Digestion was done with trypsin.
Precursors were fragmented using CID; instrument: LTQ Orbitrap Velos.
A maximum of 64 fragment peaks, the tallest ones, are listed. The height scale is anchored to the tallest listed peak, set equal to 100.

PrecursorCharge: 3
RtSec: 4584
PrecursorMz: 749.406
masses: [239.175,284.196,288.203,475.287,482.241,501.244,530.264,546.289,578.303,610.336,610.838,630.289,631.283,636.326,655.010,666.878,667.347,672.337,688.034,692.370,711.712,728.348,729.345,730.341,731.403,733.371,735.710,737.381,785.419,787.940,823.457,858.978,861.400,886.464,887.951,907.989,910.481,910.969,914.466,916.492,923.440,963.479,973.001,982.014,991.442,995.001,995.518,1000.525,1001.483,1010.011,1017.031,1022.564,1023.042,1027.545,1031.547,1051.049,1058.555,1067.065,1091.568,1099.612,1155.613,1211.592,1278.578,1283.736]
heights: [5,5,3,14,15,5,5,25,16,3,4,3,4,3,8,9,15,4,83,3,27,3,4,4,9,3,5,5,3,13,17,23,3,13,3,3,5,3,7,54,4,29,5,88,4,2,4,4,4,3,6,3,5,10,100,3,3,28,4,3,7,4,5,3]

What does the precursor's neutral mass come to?
The value is 2245.196 Da, the product of (m/z − 1.00728) and 3.

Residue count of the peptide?
It contains 20 residues.

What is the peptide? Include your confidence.
IAVMDAALEIKKPEFDTNLK
Confidence: very strong
Competing matches: none close

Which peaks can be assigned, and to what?
b3 284.196
y4 475.287
y8^2+ 482.241
b5 530.264
y9^2+ 546.289
y10^2+ 610.336
y10^2+ iso1 610.838
y17^3+ 655.010
y11^2+ 666.878
b7 672.337
y18^3+ 688.034
y19^3+ 711.712
y12^2+ 731.403
y6 737.381
b8 785.419
y13^2+ 787.940
y14^2+ 823.457
y15^2+ 858.978
b16^2+ 886.464
b9 914.466
y16^2+ 916.492
y8 963.479
y17-H2O^2+ 973.001
y17^2+ 982.014
y18-NH3^2+ 1023.042
b10 1027.545
y18^2+ 1031.547
y19-NH3^2+ 1058.555
y19^2+ 1067.065
y9 1091.568
b12 1283.736